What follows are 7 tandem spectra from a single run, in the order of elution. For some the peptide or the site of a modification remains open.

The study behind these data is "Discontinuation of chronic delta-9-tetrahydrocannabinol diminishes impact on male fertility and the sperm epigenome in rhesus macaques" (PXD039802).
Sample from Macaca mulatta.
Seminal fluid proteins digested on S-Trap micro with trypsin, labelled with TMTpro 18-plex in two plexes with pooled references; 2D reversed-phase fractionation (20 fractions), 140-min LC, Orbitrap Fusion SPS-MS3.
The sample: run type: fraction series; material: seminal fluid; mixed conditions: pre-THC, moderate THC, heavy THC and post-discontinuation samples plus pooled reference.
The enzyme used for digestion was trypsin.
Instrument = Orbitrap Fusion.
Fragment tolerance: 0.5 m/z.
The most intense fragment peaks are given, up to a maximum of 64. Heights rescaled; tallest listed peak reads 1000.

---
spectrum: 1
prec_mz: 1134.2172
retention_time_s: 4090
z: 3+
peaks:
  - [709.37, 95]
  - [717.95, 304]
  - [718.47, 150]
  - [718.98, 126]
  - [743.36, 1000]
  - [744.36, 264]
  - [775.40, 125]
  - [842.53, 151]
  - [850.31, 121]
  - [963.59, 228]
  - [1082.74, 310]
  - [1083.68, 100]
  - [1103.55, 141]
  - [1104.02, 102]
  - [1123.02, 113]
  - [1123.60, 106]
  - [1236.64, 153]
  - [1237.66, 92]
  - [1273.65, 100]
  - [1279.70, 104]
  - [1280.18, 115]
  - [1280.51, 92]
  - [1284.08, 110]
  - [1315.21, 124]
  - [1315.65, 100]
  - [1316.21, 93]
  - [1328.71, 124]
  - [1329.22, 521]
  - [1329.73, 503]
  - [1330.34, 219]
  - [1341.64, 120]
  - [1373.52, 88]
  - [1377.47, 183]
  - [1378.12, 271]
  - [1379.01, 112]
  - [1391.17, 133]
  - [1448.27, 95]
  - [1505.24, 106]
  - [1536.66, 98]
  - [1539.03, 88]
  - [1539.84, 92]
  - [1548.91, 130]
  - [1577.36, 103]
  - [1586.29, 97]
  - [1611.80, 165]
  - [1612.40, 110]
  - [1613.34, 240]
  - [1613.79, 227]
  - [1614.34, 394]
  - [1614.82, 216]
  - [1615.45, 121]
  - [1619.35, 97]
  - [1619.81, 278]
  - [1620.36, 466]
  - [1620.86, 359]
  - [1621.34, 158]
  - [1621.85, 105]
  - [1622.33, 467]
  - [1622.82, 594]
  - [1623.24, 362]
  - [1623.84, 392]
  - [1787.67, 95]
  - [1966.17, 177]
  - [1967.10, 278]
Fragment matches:
* 743.36 = y6
* 842.53 = y7 +V
* 717.95 = y9^2+ +K[TMTpro]C[Carbamidomethyl]
* 775.40 = y10^2+ +D
* 1082.74 = y16^2+
* 1391.17 = y21^2+
* 850.31 = b5
* 963.59 = b6 +L
* 1123.60 = b7 +C[Carbamidomethyl]
* 1236.64 = b8 +I
* 1536.66 = b11 +GNE
* 1279.70 = b17^2+
* 1329.22 = b18^2+ +V
* 1378.12 = b19^2+ +P
* 1548.91 = b22^2+ +NNN
* 1613.34 = b23^2+ +E
* 1539.84 = b22-H2O^2+
* 744.36 = y6 M+1
* 1237.66 = b8 M+1
Potential peptides:
1) [TMTpro]-SNLC[Carbamidomethyl]ALC[Carbamidomethyl]IGNEQGEDK[TMTpro]C[Carbamidomethyl]VPNNNER selected as M+1 (very likely, 90%)
Modified residues: a TMTpro tag on the N-terminus, carbamidomethylation on C4, carbamidomethylation on C7, a TMTpro tag on K16 and carbamidomethylation on C17 | Chemical formula: C125[13C]14H229N39[15N]4O49S3 | Measured neutral mass: 3399.630 Da (M+1 peak)

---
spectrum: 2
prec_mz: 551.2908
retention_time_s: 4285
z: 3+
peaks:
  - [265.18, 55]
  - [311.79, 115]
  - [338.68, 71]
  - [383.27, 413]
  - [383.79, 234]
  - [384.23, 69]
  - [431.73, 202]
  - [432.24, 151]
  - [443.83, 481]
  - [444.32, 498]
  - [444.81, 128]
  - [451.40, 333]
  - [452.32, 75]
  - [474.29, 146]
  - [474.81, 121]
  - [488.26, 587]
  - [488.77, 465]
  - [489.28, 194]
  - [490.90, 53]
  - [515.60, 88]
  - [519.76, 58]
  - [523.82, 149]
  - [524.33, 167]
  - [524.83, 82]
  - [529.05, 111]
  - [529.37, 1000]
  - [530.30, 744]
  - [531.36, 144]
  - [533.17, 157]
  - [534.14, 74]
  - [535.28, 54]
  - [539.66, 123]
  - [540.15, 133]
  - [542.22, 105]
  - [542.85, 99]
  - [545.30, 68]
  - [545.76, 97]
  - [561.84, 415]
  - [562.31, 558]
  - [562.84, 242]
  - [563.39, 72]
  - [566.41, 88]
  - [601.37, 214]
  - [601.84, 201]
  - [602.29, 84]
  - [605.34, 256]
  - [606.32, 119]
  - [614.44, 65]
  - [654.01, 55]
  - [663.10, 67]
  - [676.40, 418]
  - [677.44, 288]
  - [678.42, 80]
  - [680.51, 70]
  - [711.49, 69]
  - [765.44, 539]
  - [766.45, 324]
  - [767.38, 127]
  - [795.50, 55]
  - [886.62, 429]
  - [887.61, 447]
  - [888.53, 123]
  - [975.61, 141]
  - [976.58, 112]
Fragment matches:
* 432.24 = y4
* 529.37 = y5 +P
* 265.18 = y5^2+
* 676.40 = y6 +F
* 338.68 = y6^2+
* 886.62 = y8 +PL
* 443.83 = y8^2+
* 523.82 = y9^2+ +C[Carbamidomethyl]
* 605.34 = b3 +[TMTpro]-DGQ
* 765.44 = b4 +C[Carbamidomethyl]
* 975.61 = b6 +PL
* 488.26 = b6^2+
* 561.84 = b7^2+ +F
* 601.37 = b8-H2O^2+
* 606.32 = b3 M+1
* 766.45 = b4 M+1
* 976.58 = b6 M+1
Potential peptides:
1) [TMTpro]-DGQC[Carbamidomethyl]PLFPVTGR selected as M+1 (likely, 80%)
Measured neutral mass: 1650.851 Da (M+1 peak)

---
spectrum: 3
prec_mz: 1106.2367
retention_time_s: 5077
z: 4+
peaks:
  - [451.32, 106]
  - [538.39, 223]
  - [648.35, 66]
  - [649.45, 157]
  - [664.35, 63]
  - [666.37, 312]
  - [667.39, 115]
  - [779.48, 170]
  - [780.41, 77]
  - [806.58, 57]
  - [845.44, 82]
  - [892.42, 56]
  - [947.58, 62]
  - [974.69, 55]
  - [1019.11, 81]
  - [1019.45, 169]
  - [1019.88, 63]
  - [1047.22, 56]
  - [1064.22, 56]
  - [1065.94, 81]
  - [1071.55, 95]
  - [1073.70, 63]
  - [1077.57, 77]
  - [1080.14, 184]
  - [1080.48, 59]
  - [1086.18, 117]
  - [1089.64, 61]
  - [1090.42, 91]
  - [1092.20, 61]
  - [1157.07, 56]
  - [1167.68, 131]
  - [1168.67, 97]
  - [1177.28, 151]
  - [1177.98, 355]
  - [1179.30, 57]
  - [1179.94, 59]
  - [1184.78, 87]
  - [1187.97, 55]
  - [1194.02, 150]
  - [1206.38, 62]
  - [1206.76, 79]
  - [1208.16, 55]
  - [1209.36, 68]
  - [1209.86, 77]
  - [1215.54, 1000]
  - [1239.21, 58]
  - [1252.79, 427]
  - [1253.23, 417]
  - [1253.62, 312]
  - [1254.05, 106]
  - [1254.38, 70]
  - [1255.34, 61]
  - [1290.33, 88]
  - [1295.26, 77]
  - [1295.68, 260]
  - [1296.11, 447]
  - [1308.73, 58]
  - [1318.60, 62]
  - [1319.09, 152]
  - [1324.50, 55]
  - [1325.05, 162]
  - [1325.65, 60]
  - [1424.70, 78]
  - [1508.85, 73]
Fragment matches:
* 451.32 = y1 +K[TMTpro]
* 538.39 = y2 +S
* 666.37 = y3 +Q
* 779.48 = y4 +I
* 1167.68 = y7 +C[Carbamidomethyl]DL
* 1208.16 = y17^2+
* 845.44 = b4
* 1019.11 = b22^3+
* 1177.28 = b26^3+
* 1252.79 = b28^3+ +LI
* 648.35 = y3-H2O
* 649.45 = y3-NH3
* 667.39 = y3 M+1
* 780.41 = y4 M+1
* 1168.67 = y7 M+1
Potential peptides:
1) [TMTpro]-YGC[Carbamidomethyl]C[Carbamidomethyl]PM[Oxidation]PNAIC[Carbamidomethyl]C[Carbamidomethyl]SDHLHC[Carbamidomethyl]C[Carbamidomethyl]PQDTVC[Carbamidomethyl]DLIQSK[TMTpro] selected as M+1 (toss-up, 50%)
2) [TMTpro]-YGC[Carbamidomethyl]C[Carbamidomethyl]PM[Oxidation]PN[Deamidated]AIC[Carbamidomethyl]C[Carbamidomethyl]SDHLHC[Carbamidomethyl]C[Carbamidomethyl]PQDTVC[Carbamidomethyl]DLIQSK[TMTpro] (long shot, 25%)
3) [TMTpro]-YGC[Carbamidomethyl]C[Carbamidomethyl]PM[Oxidation]PNAIC[Carbamidomethyl]C[Carbamidomethyl]SDHLHC[Carbamidomethyl]C[Carbamidomethyl]PQ[Deamidated]DTVC[Carbamidomethyl]DLIQSK[TMTpro] (long shot, 10%)
Source protein: Progranulin (GRN, F7HAN1) | Residues: 229-259 | Measured neutral mass: 4420.918 Da (M+1 peak)

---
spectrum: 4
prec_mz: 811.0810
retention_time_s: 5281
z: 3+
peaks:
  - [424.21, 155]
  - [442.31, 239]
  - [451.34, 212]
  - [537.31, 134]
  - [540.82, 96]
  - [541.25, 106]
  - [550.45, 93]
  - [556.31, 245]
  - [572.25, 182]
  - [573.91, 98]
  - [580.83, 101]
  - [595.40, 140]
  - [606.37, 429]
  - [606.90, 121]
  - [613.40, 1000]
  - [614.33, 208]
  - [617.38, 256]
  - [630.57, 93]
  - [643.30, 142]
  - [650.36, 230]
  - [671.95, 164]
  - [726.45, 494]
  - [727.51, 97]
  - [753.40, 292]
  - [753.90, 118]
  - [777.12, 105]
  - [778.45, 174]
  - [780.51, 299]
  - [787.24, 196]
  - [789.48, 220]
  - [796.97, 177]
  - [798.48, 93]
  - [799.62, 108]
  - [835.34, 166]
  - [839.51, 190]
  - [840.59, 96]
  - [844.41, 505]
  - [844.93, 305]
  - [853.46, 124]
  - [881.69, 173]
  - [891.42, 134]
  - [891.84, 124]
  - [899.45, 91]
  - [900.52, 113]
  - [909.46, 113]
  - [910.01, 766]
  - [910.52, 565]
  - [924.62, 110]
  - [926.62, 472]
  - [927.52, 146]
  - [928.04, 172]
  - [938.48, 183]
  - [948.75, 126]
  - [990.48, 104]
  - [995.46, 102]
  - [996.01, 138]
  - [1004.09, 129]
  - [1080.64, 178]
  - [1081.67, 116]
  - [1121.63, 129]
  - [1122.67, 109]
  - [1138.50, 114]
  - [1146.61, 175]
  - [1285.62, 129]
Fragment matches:
* 442.31 = y4
* 556.31 = y5 +N
* 613.40 = y6 +G
* 726.45 = y7 +I
* 839.51 = y8 +L
* 926.62 = y9 +S
* 1146.61 = y11 +GY
* 573.91 = y11^2+
* 617.38 = b3 +[TMTpro]-NVV
* 780.51 = b4 +Y
* 1285.62 = b8
* 671.95 = b9^2+ +G
* 753.40 = b10^2+ +Y
* 796.97 = b11^2+ +S
* 853.46 = b12^2+ +L
* 910.01 = b13^2+ +I
* 938.48 = b14^2+ +G
* 995.46 = b15^2+ +N
* 595.40 = y6-H2O
* 844.41 = b12-H2O^2+
* 614.33 = y6 M+1
* 727.51 = y7 M+1
* 840.59 = y8 M+1
* 927.52 = y9 M+1
Potential peptides:
1) [TMTpro]-NVVYTC[Carbamidomethyl]N[Deamidated]EGYSLIGNPVAR (very likely, 95%)
Modified residues: a TMTpro tag on the N-terminus, carbamidomethylation on C6 and deamidation on N7 | Chemical formula: C100[13C]7H168N26[15N]2O34S | Measured neutral mass: 2430.221 Da

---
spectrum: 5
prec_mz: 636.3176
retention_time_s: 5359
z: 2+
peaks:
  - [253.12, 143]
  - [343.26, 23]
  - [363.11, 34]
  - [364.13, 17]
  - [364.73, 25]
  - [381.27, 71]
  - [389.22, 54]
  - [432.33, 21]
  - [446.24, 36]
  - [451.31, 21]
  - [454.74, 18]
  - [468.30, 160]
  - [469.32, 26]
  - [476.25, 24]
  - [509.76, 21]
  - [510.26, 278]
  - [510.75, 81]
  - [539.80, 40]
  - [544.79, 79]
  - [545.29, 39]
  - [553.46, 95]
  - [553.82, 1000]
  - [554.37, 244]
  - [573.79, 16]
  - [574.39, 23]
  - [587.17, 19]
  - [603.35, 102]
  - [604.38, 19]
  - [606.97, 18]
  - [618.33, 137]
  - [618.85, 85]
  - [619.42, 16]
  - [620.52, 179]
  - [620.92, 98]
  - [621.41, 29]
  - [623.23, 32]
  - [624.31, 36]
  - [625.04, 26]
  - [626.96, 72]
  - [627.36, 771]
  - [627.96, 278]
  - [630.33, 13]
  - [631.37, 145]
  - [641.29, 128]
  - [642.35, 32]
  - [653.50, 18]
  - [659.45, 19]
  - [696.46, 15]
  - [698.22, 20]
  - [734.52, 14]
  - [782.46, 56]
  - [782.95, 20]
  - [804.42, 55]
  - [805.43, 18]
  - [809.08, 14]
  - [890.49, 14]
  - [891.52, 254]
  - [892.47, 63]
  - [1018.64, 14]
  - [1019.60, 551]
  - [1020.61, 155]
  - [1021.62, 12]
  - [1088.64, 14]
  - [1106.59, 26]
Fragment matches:
* 253.12 = y2 +SF
* 381.27 = y3 +Q
* 641.29 = y5 +PY
* 804.42 = y6 +Y
* 468.30 = b1 +[TMTpro]-Y
* 631.37 = b2 +Y
* 891.52 = b4 +PY
* 1019.60 = b5 +Q
* 1106.59 = b6 +S
* 363.11 = y3-H2O
* 623.23 = y5-H2O
* 624.31 = y5-NH3
* 603.35 = a2
* 627.36 = parent-H2O^2+
* 469.32 = b1 M+1
* 642.35 = y5 M+1
* 805.43 = y6 M+1
* 892.47 = b4 M+1
* 1020.61 = b5 M+1
Potential peptides:
1) [TMTpro]-YYPYQSF (near certain, 98%)
Modified residues: a TMTpro tag on the N-terminus | Chemical formula: C57[13C]7H83N9[15N]2O16 | Measured neutral mass: 1270.621 Da | Specificity: one end was not made by the enzyme

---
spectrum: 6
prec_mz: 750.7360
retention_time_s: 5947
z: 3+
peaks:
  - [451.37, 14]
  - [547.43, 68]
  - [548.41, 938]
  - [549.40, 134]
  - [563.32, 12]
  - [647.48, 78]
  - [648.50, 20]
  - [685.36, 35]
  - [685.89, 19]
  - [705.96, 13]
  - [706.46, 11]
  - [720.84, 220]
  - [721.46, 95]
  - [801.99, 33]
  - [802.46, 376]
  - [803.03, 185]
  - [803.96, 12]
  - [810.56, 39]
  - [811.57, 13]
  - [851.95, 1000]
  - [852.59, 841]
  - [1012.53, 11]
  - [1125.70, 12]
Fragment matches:
* 451.37 = y1 +K[TMTpro]
* 548.41 = y2 +P
* 647.48 = y3 +V
* 810.56 = y4 +Y
* 1012.53 = b6
* 685.36 = b9^2+ +LDE
* 720.84 = b10^2+ +A
* 802.46 = b11^2+ +Y
* 851.95 = b12^2+ +V
* 549.40 = y2 M+1
* 648.50 = y3 M+1
* 811.57 = y4 M+1
Potential peptides:
1) [TMTpro]-C[Carbamidomethyl]FSALELDEAYVPK[TMTpro] (very likely, 90%)
Modified residues: a TMTpro tag on the N-terminus, carbamidomethylation on C1 and a TMTpro tag on K14 | Chemical formula: C90[13C]14H162N18[15N]4O30S | Measured neutral mass: 2249.186 Da | Specificity: one end was not made by the enzyme

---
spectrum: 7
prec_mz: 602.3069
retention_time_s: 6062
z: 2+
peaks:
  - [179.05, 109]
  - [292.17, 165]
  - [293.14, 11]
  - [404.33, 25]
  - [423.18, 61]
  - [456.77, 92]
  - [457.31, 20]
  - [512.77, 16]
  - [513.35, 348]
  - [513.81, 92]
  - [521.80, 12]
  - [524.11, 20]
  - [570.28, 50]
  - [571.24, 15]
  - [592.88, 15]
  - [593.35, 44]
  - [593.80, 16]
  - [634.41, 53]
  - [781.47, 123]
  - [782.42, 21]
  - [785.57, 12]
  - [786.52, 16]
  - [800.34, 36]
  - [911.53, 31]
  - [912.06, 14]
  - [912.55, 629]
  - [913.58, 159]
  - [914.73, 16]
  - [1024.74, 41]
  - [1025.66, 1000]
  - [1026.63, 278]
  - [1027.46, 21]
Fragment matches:
* 179.05 = y1 +C[Carbamidomethyl]
* 292.17 = y2 +L
* 423.18 = y3 +M
* 570.28 = y4 +F
* 800.34 = y6 +TE
* 404.33 = b1 +[TMTpro]-V
* 634.41 = b3 +TE
* 781.47 = b4 +F
* 912.55 = b5 +M
* 1025.66 = b6 +L
* 593.35 = parent-H2O^2+
* 571.24 = y4 M+1
* 913.58 = b5 M+1
* 1026.63 = b6 M+1
Potential peptides:
1) [TMTpro]-VTEFMLC[Carbamidomethyl] (near certain, 99%)
Modified residues: a TMTpro tag on the N-terminus and carbamidomethylation on C7 | Chemical formula: C47[13C]7H87N9[15N]2O15S2 | Measured neutral mass: 1202.599 Da | Specificity: one end was not made by the enzyme